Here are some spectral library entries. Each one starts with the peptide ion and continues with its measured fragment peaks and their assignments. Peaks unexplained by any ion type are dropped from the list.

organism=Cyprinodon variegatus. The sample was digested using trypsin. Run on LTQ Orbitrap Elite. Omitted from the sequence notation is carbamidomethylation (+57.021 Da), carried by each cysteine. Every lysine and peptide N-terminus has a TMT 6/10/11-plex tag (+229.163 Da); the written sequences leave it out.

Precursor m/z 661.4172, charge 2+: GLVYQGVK
136.076 9 immonium Y
230.170 100 cleaved tag
259.197 9 a1
287.192 25 b1
372.281 35 a2
376.275 31 y1
400.276 53 b2
471.349 16 a3
475.345 5 y2
499.344 42 b3
532.366 20 y3
790.463 13 b5
823.485 34 y5
847.483 12 b6
946.554 6 b7
1321.820 60 precursor
Confidence: firm, 99%